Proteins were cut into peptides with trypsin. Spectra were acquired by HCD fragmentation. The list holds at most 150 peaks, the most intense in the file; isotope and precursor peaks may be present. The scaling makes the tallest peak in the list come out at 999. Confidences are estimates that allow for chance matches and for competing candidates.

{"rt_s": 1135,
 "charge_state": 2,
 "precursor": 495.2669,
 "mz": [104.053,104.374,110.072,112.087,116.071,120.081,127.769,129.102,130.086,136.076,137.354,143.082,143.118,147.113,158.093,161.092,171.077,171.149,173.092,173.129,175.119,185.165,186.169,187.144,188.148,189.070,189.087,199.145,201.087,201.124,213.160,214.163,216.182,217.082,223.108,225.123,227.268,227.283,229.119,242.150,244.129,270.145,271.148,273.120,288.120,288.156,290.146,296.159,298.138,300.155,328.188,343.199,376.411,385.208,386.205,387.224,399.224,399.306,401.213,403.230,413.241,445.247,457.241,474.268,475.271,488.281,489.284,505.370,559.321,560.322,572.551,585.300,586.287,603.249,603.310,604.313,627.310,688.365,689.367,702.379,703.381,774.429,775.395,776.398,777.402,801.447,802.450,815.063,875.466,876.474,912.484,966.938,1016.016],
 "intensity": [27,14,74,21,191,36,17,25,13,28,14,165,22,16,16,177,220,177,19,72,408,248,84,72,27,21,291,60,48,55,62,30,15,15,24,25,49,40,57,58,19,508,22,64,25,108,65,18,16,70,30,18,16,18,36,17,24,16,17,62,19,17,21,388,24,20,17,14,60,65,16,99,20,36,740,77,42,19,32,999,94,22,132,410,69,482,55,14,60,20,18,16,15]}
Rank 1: STVVEAIDR
Estimated confidence: 99%
Formula: C41H72N12O16
Theoretical neutral mass: 988.5189 Da
Cleavages seen: 7 of 8
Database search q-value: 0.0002
Observed mass: 988.519 Da
Cleavage: one end was not made by the enzyme
Stretches of unproven order: S1-T2
What each peak is:
imm R-NH3: 112.087
y1-NH3: 158.093
a2: 161.092
b2-H2O: 171.077
internal VV-CO: 171.149
internal EA-CO: 173.092
internal TV-CO: 173.129
y1: 175.119
b2: 189.087
internal VV: 199.145
internal EA: 201.087
internal TV: 201.124
internal VE: 229.119
b3-H2O: 270.145
b3-H2O iso1: 271.148
y2-NH3: 273.120
b3: 288.156
y2: 290.146
internal VEA: 300.155
internal VVE: 328.188
y3-NH3: 386.205
b4: 387.224
internal VVEA: 399.224
y3: 403.230
internal VEAI: 413.241
y4-NH3: 457.241
y4: 474.268
y4 iso1: 475.271
y5-H2O: 585.300
y5-NH3: 586.287
y5: 603.310
y5 iso1: 604.313
y6: 702.379
y6 iso1: 703.381
y7: 801.447
y7 iso1: 802.450